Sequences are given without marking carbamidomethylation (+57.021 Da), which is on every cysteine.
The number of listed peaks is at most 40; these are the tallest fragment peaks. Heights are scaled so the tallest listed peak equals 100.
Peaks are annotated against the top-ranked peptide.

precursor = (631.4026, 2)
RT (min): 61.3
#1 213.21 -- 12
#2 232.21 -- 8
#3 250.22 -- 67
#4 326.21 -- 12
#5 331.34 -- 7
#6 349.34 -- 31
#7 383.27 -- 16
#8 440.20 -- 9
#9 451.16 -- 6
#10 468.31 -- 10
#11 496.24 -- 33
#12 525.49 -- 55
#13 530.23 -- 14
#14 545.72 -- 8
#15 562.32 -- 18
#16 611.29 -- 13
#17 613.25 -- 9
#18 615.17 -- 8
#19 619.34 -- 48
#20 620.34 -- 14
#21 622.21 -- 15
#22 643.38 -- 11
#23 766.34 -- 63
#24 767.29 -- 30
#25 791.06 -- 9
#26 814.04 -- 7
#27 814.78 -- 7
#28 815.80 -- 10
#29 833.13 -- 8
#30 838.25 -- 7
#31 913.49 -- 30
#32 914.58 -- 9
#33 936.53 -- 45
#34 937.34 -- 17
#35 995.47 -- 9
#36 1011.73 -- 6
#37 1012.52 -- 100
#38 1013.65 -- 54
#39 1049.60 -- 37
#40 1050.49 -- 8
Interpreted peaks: 250.22 y2; 349.34 y3; 562.32 y5; 619.34 y6; 766.34 y7; 440.20 y8^2+; 936.53 y9; 1049.60 y10; 525.49 y10^2+; 213.21 b2; 326.21 b3; 383.27 b4; 496.24 b5; 643.38 b6; 913.49 b9; 1012.52 b10; 232.21 y2-H2O; 331.34 y3-H2O; 995.47 b10-NH3; 468.31 a5; 622.21 parent-H2O^2+; 620.34 y6 iso1; 767.29 y7 iso1; 914.58 b9 iso1; 937.34 y9 iso1; 1013.65 b10 iso1; 1050.49 y10 iso1
Best match: IVIGLFGNVVPK[Label:13C(6)] (confidence 0.99)
PTMs: a heavy SILAC label on K12
Molecular formula: C55[13C]6H102N14O14
Monoisotopic mass: 1260.7901 Da
Matched intensity: 87%
Backbone bonds with an ion: 8 of 11
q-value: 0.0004
Taxon: Mus musculus

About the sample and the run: Organism(s): Mus musculus. Conditions of this sample: treatment: pulsed SILAC heavy lysine diet. Protease: trypsin. Fragment ions were generated by CID. Fragments were measured at unit resolution, so match them within 0.5 m/z.